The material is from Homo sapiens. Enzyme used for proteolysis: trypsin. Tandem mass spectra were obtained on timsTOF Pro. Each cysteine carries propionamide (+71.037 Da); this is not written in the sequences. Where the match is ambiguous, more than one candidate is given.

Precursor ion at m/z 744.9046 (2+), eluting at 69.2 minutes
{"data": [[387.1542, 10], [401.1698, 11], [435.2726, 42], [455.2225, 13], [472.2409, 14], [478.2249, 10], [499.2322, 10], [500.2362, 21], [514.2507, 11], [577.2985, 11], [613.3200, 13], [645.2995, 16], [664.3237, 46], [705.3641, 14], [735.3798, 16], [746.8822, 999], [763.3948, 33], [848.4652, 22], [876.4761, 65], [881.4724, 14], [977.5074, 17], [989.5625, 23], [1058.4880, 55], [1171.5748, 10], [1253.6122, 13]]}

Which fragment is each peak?
y4 at 478.2249 | y5 at 577.2985 | y6 at 664.3237 | y7 at 763.3948 | y8 at 876.4761 | y9 at 989.5625 | b4 at 387.1542 | b5 at 500.2362 | b6 at 613.3200 | a5 at 472.2409

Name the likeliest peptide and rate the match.
VGDDLILVSVSSER
Match probability: 90%
Other contenders: VGDDIILVSVSSER (confidence 5%)
Leucine and isoleucine cannot be told apart here.

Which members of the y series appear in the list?
y4, y5, y6, y7, y8 and y9.

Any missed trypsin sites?
There are none.